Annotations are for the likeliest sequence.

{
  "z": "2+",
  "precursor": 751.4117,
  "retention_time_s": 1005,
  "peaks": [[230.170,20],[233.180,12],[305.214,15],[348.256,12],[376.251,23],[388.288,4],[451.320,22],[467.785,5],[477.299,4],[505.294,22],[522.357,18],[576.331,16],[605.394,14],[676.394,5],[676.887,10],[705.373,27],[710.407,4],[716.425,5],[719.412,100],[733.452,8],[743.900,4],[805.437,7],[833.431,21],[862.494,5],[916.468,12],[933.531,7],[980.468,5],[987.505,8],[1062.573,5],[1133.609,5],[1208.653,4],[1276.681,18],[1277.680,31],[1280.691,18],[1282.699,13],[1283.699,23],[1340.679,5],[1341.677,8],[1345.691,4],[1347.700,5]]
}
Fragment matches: 451.32 = y1+ +K(+304.21) | 522.36 = y2+ +A | 376.25 = b1+ +(+304.21)-A | 505.29 = b2+ +E | 576.33 = b3+ +A | 705.37 = b4+ +E | 833.43 = b5+ +Q | 980.47 = b6+ +M(+15.99) | 605.39 = y3-CH4SO+ | 733.45 = y4-CH4SO+ | 862.49 = y5-CH4SO+ | 933.53 = y6-CH4SO+ | 1062.57 = y7-CH4SO+ | 916.47 = b6-CH4SO+ | 987.51 = b7-CH4SO+ | 348.26 = a1+ | 477.30 = a2+ | 805.44 = a5+ | 719.41 = p-CH4SO++ | 305.21 = tag ion
Sequence: (+304.21)-AEAEQM(+15.99)AK(+304.21)
Probability: 99%
Mods: a TMTpro tag on the N-terminus, oxidation on M6 and a TMTpro tag on K8; Formula: C51[13C]14H110N12[15N]4O21S; Calculated mass: 1500.8103 Da; Precursor mass error: -1.0 ppm; Matched intensity: 63%; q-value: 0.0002; Order taken from the database: none

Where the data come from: The sample derives from Rattus norvegicus. Recorded for this sample: material: whole brain. The proteins underwent trypsin digestion. Instrument: Orbitrap Fusion; fragmentation: HCD.